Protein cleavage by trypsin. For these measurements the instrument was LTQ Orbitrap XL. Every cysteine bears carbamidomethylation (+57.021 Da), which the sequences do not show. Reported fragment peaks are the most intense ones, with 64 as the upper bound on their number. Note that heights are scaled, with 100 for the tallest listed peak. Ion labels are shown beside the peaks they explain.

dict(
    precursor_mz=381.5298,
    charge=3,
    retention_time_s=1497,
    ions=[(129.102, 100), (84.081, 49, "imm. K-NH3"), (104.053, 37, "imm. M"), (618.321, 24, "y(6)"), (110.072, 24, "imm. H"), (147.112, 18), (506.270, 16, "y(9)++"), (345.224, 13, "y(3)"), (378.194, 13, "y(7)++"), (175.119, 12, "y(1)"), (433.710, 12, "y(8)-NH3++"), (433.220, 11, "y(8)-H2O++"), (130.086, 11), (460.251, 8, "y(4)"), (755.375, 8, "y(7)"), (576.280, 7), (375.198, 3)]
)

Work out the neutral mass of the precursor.
Subtract 1.00728 from the m/z and multiply the result by 3: 1141.568 Da.

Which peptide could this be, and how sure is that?
MKQHGTDAVR (0.99)

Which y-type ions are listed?
y1, y3, y4, y6, y7 and y9.

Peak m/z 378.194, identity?
m/z 378.194 is assigned as y(7)++, that is, the last 7 residues (HGTDAVR), charge 2+.